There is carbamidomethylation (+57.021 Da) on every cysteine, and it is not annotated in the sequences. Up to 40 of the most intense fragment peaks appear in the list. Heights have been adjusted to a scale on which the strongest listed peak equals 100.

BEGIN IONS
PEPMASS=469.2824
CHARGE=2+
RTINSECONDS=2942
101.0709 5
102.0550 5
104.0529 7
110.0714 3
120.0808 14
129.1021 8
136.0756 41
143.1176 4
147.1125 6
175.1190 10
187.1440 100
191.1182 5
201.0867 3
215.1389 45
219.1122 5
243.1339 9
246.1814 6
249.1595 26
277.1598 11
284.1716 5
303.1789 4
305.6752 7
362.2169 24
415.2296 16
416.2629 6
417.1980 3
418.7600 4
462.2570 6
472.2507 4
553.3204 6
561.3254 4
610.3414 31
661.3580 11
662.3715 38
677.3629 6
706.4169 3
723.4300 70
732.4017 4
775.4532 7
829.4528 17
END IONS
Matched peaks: 175.1190 y1, 303.1789 y2, 416.2629 y3, 553.3204 y4, 610.3414 y5, 305.6752 y5 2+, 723.4300 y6, 362.2169 y6 2+, 418.7600 y7 2+, 215.1389 b2, 187.1440 a2, 101.0709 Q immonium, 110.0714 H immonium
Plausible peptides: {"TILGHLQR": 0.99}
Elemental formula: C41H72N14O11
Calculated monoisotopic mass: 936.5505 Da
Explained intensity: 53%
Cleavages seen: 7 of 7
Precursor neutral mass: 936.550 Da
Specificity: one end was not made by the enzyme
Order not shown by the fragments: none

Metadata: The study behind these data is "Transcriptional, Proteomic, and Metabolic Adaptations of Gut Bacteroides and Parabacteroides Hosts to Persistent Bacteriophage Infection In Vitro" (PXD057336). The study asks how gut Bacteroides and Parabacteroides hosts adapt to persistent phage infection (crAss-like and other phages), allowing phage and host to coexist. Four phage-host pairs were serially co-cultured with phage, or without phage as controls, for 5 days in FAB medium, with 4 biological replicates each. Cell pellets and culture supernatants were collected at mid-log phase on day 5 for proteomics. Peptides were produced with trypsin as the protease. Run on Orbitrap Exploris 480, fragmented with HCD.